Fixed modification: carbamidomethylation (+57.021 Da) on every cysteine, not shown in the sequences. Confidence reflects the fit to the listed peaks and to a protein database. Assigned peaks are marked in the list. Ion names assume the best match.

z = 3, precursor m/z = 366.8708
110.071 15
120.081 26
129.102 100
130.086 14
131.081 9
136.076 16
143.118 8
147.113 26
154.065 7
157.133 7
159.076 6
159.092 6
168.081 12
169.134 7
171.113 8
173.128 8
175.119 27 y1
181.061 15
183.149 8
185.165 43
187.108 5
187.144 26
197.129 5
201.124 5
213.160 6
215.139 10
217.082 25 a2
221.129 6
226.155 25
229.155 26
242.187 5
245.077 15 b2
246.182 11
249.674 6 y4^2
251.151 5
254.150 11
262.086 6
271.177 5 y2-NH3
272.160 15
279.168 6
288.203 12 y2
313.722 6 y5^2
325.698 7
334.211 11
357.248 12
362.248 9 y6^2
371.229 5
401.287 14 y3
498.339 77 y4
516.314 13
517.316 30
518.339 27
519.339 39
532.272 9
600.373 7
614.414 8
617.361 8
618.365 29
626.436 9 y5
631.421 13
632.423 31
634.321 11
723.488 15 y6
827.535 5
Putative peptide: DEMPKPILR
Estimated probability: 0.99
Modified residues: none | Cleavages seen: 7 of 8 | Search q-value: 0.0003 | Precursor neutral mass: 1097.591 Da | Residues whose order the peaks leave open: D1-E2

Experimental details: The protease here was trypsin. Fragmentation: HCD; instrument: Orbitrap Exploris 480.